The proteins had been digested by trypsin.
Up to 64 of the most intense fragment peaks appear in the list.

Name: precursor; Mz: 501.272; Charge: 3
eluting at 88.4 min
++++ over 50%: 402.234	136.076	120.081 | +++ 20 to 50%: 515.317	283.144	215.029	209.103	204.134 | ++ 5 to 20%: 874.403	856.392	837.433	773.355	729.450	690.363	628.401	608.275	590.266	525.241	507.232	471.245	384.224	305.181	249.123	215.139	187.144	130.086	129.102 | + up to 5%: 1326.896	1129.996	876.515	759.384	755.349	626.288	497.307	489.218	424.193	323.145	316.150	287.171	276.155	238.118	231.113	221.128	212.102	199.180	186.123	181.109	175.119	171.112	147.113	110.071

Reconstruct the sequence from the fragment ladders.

At charge 3+, a precursor m/z of 501.272 gives a neutral mass of 1500.794 Da.

y ions read from the C-terminal end; the starting point is water plus a proton (19.018):
y1 147.113: +128.095 = K
y2 204.134: +57.021 = G
y3 305.181: +101.047 = T
y4 402.234: +97.053 = P
y5 515.317: +113.083 = L/I
y6 628.401: +113.084 = L/I
y7 729.450: +101.049 = T
y8 876.515: +147.065 = F
From the last y ion up to MH+: 625.29 = a stretch that the mass alone does not identify

The b ladder begins at 1.007 (a proton) and is read from the N-terminus:
b2 209.103: +208.096 = perhaps A + H (order unknown)
b3 323.145: +114.042 = N
b4 424.193: +101.048 = T
b5 525.241: +101.048 = T
b6 626.288: +101.047 = T
b7 773.355: +147.067 = F
b8 874.403: +101.048 = T

Partial sequence: (208.096 Da)NTTTFTLLPTGK. L = Leu or Ile.

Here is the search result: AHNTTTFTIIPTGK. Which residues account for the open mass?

208.096 = AH (calculated 208.096)
The whole peptide comes to 1500.794 Da, against 1500.794 measured.

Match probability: 0.99
Ion assignments: 147.113 (y1) | 204.134 (y2) | 305.181 (y3) | 402.234 (y4) | 515.317 (y5) | 628.401 (y6) | 729.450 (y7) | 876.515 (y8) | 209.103 (b2) | 323.145 (b3) | 424.193 (b4) | 525.241 (b5) | 626.288 (b6) | 773.355 (b7) | 874.403 (b8) | 129.102 (y1-18) | 130.086 (y1-17) | 186.123 (y2-18) | 287.171 (y3-18) | 384.224 (y4-18) | 497.307 (y5-18) | 507.232 (b5-18) | 608.275 (b6-18) | 755.349 (b7-18) | 856.392 (b8-18) | 181.109 (a2) | 187.144 (TI-28 internal) | 215.139 (TI internal) | 221.128 (TF-28 internal) | 231.113 (TF-18 internal) | 249.123 (TF internal) | 110.071 (imm. H) | 120.081 (imm. F)